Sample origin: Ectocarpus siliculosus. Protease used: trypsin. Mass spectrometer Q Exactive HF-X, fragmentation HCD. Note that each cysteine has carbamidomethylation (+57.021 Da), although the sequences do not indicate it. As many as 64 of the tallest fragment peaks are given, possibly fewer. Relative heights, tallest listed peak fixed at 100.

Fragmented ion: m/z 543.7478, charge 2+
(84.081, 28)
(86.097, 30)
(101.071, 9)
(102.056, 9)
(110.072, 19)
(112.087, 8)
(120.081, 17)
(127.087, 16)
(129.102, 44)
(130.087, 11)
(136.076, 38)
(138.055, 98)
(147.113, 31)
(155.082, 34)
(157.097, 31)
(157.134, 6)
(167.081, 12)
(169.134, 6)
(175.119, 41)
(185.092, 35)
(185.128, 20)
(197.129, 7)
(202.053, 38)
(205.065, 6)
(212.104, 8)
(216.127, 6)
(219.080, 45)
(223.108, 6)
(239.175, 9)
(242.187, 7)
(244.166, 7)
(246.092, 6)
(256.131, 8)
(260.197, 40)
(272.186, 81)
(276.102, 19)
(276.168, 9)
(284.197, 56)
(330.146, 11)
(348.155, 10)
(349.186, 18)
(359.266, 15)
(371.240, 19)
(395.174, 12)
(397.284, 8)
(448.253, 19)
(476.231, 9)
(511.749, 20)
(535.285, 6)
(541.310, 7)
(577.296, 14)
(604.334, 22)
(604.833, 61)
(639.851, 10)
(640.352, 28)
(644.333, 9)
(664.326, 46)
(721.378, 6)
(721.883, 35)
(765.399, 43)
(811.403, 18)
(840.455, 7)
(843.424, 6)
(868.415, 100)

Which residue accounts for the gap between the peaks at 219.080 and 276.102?
The gap comes to 57.022. The residue that fits is glycine (G), residue mass 57.021.

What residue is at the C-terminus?
Arginine, written R.

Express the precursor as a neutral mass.
Applying (m/z − 1.00728) × 2 yields 1085.481 Da.

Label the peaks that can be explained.
175.12: y1 +R; 349.19: y3 +SS; 448.25: y4 +V; 577.30: y5 +E; 664.33: y6 +S; 811.40: y7 +F; 868.42: y8 +G; 219.08: b2 +AM[+15.9949]; 276.10: b3 +G; 155.08: b2-CH4SO; 212.10: b3-CH4SO; 511.75: parent-CH4SO^2; 102.06: Imm-E; 112.09: Imm-R-NH3; 120.08: Imm-F

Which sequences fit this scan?
#1 AM[+15.9949]GFSEVSSR | 99%

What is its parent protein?
Anion:sodium symporter (Esi_0183_0014, D7FNX4), residues 306 to 315.

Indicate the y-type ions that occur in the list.
y1, y3, y4, y5, y6, y7 and y8.